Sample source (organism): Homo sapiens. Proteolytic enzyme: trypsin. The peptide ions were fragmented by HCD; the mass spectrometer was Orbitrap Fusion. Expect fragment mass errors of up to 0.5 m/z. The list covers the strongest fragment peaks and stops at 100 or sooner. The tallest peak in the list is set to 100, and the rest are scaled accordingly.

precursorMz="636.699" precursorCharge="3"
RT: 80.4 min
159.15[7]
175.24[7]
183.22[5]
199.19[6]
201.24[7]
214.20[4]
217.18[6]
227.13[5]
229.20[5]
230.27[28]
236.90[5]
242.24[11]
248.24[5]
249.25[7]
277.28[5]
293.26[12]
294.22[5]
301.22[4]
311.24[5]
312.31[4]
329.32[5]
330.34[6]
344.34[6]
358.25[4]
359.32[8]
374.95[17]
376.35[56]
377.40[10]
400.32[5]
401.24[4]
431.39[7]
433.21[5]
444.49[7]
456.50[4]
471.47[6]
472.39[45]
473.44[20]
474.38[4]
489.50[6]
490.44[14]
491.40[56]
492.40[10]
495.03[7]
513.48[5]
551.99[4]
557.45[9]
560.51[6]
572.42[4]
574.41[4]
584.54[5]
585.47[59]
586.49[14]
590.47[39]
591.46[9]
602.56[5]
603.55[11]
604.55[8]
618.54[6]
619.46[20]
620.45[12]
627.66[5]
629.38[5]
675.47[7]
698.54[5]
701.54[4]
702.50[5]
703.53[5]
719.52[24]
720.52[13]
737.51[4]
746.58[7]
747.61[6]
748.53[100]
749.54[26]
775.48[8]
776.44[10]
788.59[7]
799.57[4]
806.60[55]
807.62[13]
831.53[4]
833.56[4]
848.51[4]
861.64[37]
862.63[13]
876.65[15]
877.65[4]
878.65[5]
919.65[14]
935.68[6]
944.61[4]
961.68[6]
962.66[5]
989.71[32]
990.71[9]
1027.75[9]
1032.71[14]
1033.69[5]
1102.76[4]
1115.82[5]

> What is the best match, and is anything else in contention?
(+229.16)-NQIYIQLSEVDK(+229.16) 99%

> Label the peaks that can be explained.
* 376.35 = y1
* 491.40 = y2
* 590.47 = y3
* 719.52 = y4
* 806.60 = y5
* 919.65 = y6
* 344.34 = b1
* 472.39 = b2
* 585.47 = b3
* 293.26 = b3²⁺
* 748.53 = b4
* 374.95 = b4²⁺
* 861.64 = b5
* 989.71 = b6
* 1102.76 = b7
* 359.32 = y1-NH3
* 701.54 = y4-H2O
* 702.50 = y4-NH3
* 557.45 = a3
* 377.40 = y1 iso1
* 492.40 = y2 iso1
* 586.49 = b3 iso1
* 591.46 = y3 iso1
* 720.52 = y4 iso1
* 749.54 = b4 iso1
* 807.62 = y5 iso1
* 862.63 = b5 iso1
* 990.71 = b6 iso1

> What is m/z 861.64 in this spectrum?
Assignment for m/z 861.64: b5, i.e. the first 5 residues (NQIYI), charge 1+.

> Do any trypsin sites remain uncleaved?
Count: 0.

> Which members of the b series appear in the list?
b1, b2, b3, b4, b5, b6 and b7.